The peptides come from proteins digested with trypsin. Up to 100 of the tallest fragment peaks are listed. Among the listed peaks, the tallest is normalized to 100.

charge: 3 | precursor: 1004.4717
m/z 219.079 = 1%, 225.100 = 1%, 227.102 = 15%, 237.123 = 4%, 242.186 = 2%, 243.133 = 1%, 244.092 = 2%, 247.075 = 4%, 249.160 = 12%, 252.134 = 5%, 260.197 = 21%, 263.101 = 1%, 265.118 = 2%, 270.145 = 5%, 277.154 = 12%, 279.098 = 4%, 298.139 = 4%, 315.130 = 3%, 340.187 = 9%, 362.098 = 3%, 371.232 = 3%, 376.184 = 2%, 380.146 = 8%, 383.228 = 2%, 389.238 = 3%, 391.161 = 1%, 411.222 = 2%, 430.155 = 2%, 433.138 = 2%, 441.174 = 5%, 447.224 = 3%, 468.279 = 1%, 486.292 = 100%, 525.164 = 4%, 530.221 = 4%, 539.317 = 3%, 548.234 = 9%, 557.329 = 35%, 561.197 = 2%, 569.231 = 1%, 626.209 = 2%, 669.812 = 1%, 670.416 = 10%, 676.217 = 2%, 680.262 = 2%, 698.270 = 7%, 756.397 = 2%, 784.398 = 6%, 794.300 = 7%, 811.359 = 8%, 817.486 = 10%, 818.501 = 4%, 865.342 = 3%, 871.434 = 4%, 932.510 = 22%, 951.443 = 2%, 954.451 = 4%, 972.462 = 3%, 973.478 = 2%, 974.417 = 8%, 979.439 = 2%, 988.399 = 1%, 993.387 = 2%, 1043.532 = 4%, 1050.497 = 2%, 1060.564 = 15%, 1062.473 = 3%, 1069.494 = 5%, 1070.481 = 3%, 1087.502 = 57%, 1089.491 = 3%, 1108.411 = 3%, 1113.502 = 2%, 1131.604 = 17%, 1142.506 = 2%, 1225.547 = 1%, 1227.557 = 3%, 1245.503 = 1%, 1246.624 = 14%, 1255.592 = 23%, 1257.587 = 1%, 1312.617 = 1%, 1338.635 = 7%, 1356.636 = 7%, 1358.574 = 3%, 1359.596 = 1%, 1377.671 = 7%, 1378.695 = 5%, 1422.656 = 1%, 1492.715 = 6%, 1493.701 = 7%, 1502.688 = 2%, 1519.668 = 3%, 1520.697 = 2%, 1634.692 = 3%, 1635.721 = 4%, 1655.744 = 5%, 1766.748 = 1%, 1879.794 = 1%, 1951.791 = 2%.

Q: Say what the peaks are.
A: 260.197 = y2; 389.238 = y3; 486.292 = y4; 557.329 = y5; 670.416 = y6; 817.486 = y7; 932.510 = y8; 1060.564 = y9; 1131.604 = y10; 1246.624 = y11; 1377.671 = y12; 1492.715 = y13; 1655.744 = y14; 277.154 = b2; 784.398 = b6; 871.434 = b7; 1087.502 = b9; 1255.592 = b11; 1356.636 = b12; 242.186 = y2-H2O; 371.232 = y3-H2O; 468.279 = y4-H2O; 539.317 = y5-H2O; 1043.532 = y9-NH3; 1062.473 = y19-NH3++; 1359.596 = y24-NH3++; 1069.494 = b9-H2O; 1070.481 = b9-NH3; 1338.635 = b12-H2O; 669.812 = b12-H2O++; 1502.688 = b13-NH3; 249.160 = a2; 219.079 = internal-DM-CO; 225.100 = internal-HS; 227.102 = internal-PE; 237.123 = internal-TY-CO; 243.133 = internal-IE; 244.092 = internal-QD; 247.075 = internal-DM; 252.134 = internal-PAT-H2O; 263.101 = internal-DF; 265.118 = internal-TY; 270.145 = internal-PAT; 279.098 = internal-YD; 298.139 = internal-APE; 315.130 = internal-DAQ; 340.187 = internal-PEI; 362.098 = internal-DMD; 376.184 = internal-DFL; 380.146 = internal-TYD; 391.161 = internal-QDF; 411.222 = internal-LAPE; 430.155 = internal-DAQD; 433.138 = internal-DMDA; 441.174 = internal-HSTD; 447.224 = internal-DFLA; 525.164 = internal-YDMD; 548.234 = internal-PATYD

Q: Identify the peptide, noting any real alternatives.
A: LYIEQHSTDPATYDMDAQDFLAPEIK
Estimated probability: 99%
Close rivals: none

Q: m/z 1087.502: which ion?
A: Assignment for m/z 1087.502: b9, i.e. the first 9 residues (LYIEQHSTD), charge 1+.

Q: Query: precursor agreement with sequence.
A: A theoretical m/z of 1004.4708 puts the error at +0.9 ppm.

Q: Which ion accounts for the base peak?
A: m/z 486.292 = y4; the last 4 residues (PEIK), charge 1+.

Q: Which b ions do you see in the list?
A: b2, b6, b7, b9, b11 and b12.